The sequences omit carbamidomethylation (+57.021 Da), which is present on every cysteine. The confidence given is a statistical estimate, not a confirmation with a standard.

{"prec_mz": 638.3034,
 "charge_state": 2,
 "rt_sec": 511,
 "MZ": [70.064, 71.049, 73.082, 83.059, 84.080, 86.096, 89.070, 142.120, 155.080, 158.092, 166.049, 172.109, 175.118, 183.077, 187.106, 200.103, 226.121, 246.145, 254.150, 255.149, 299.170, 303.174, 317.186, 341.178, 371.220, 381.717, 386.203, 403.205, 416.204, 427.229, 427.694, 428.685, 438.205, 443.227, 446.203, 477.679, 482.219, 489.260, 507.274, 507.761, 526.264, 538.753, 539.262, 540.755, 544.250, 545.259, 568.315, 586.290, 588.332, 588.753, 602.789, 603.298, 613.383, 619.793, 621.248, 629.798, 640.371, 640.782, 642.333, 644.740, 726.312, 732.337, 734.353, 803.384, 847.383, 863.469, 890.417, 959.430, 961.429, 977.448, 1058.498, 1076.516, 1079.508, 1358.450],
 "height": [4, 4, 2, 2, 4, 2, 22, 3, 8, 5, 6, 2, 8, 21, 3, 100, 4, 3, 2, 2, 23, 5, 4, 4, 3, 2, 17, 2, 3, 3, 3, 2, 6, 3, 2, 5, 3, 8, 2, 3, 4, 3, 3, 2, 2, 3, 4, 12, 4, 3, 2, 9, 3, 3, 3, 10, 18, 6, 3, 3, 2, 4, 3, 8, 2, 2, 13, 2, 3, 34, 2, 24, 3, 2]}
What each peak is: 200.103 -> b2, 977.448 -> y8, 1076.516 -> y9, 299.170 -> b3, 183.077 -> b2-NH3, 386.203 -> b4, 890.417 -> y7, 629.798 -> prec-NH3++, 603.298 -> y4, 175.118 -> y1, 803.384 -> y6, 489.260 -> y3, 158.092 -> y1-NH3, 303.174 -> y2, 732.337 -> y5, 526.264 -> b6-H2O, 538.753 -> y9++, 187.106 -> int VS, 172.109 -> a2, 1058.498 -> y9-H2O, 959.430 -> y8-H2O, 602.789 -> y10++
Sequences that fit:
1. AQVSSAENWQR, almost certain
Mods: none | Elemental formula: C53H82N18O19 | Monoisotopic mass: 1274.6004 Da | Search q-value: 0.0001 | From protein: SDR family NAD(P)-dependent oxidoreductase (HU747_23025, A0ABR6VD99) | Protein positions: 92-102 | Species: Pseudomonas taiwanensis | Precursor neutral mass: 1274.592 Da | Residues whose order the peaks leave open: none

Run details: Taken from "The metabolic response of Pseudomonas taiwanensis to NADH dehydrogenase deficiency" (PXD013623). Derived from Pseudomonas taiwanensis. Recorded for this sample: strain: VLB120; material: cells. Protease: trypsin. These spectra were measured on 6550 iFunnel Q-TOF LC/MS.